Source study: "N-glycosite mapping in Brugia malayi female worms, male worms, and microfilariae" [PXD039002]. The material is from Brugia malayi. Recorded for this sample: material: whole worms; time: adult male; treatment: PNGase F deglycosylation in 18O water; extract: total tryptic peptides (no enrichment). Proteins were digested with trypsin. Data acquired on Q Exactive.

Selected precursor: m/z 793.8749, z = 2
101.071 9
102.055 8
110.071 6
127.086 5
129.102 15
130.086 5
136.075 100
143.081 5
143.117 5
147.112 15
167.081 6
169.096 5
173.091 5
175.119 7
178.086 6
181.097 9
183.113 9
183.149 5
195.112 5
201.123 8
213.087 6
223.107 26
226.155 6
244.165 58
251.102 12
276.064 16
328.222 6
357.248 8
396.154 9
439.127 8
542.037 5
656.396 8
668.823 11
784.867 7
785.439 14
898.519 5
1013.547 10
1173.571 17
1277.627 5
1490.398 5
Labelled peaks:
| m/z | ion |
|---|---|
| 147.112 | y1 +K |
| 244.165 | y2 +P |
| 357.248 | y3 +I |
| 656.396 | y6 +AEV |
| 785.439 | y7 +E |
| 898.519 | y8 +I |
| 1013.547 | y9 +D |
| 1173.571 | y10 +C[Carbamidomethyl] |
| 668.823 | y11^2+ +Y |
| 251.102 | b2 +YS |
| 129.102 | y1-H2O |
| 130.086 | y1-NH3 |
| 226.155 | y2-H2O |
| 396.154 | b3-H2O |
| 223.107 | a2 |
| 784.867 | p-H2O^2+ |
| 276.064 | internal C[Carbamidomethyl]D |
| 439.127 | internal YC[Carbamidomethyl]D |
| 102.055 | imm E |
| 136.075 | imm Y |
Proposed peptide: YSYC[Carbamidomethyl]DIEAEVIPK
How sure: high
Modified residues: carbamidomethylation on C4; Molecular formula: C71H107N15O24S; Calculated monoisotopic mass: 1585.7334 Da; Precursor mass error: +1.2 ppm; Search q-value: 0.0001; Protein: Bm9348 (Bm9348, A0A0K0JYY9); Protein's organism: Brugia malayi; Measured neutral mass: 1585.735 Da